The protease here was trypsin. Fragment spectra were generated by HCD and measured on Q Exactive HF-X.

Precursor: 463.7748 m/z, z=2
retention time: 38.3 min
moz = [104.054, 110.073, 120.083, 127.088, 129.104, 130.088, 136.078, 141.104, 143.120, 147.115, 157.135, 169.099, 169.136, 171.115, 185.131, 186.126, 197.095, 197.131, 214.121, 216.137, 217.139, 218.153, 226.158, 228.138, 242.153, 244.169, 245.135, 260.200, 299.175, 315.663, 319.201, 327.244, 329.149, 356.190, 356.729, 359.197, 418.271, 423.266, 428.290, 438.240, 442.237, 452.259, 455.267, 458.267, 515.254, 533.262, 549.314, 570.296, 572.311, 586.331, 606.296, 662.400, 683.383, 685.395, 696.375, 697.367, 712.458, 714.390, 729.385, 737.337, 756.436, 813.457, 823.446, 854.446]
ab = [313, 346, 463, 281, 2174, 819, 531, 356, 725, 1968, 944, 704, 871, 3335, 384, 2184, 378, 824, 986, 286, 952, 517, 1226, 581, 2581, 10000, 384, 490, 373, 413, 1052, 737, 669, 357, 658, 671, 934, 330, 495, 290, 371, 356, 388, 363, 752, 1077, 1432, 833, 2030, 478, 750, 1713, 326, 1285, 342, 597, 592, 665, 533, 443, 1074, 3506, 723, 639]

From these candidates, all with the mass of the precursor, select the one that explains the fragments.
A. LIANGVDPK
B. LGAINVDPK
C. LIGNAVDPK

Choice B (LGAINVDPK). b and y ions matched to peaks: 6 for A, 11 for B and 6 for C.

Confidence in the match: 0.99
Fragment matches: y1-18 at 129.10, y1-17 at 130.09, a2 at 143.12, y1 at 147.12, int AI-28 at 157.14, b2 at 171.12, int AI at 185.13, int NV-28 at 186.13, int NV at 214.12, y2-18 at 226.16, int IN at 228.14, b3 at 242.15, y2 at 244.17, int AIN at 299.18, int NVD at 329.15, y3 at 359.20, int INVD at 442.24, b5-17 at 452.26, parent-17^2+ at 455.27, y4 at 458.27, y5 at 572.31, b7 at 683.38, y6 at 685.40, y7 at 756.44, y8 at 813.46
Probably mixed in: SKSETPVIMVTAK [z=3] - b2 at 216.14, y2 at 218.15, y3 at 319.20, y4 at 418.27, b5 at 533.26, y5 at 549.31, y6 at 662.40, b7 at 729.39